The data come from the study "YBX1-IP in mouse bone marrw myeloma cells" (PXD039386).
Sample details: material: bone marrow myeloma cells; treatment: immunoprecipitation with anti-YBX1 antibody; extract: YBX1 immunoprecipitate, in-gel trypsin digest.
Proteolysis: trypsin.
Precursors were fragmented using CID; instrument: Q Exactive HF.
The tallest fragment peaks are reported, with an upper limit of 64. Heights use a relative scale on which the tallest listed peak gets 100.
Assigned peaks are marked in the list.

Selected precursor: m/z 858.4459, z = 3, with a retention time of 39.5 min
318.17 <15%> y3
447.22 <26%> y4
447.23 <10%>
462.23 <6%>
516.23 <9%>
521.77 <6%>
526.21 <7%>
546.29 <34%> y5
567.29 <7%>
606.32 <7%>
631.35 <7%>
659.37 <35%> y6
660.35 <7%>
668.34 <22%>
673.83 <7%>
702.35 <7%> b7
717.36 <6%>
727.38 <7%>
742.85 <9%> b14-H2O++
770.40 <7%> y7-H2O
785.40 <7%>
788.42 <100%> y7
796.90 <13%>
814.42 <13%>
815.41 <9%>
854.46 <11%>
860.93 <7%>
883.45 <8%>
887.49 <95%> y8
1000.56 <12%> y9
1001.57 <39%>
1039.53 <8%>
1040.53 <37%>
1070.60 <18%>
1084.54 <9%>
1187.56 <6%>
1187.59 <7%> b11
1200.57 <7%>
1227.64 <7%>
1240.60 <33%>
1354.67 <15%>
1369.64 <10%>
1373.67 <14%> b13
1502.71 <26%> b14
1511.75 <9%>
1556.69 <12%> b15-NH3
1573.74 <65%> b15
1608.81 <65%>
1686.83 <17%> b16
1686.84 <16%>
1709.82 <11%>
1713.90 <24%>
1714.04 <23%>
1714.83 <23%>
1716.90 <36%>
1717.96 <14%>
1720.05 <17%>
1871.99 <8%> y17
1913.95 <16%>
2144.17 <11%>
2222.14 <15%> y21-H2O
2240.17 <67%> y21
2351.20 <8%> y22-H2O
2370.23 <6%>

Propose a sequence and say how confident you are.
* GFEPASLKEEVGEEAIVELVENGK (high)

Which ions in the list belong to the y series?
y3, y4, y5, y6, y7, y8, y9, y17 and y21.

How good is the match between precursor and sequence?
The theoretical value, m/z 858.4376, yields a relative error of +9.7 ppm.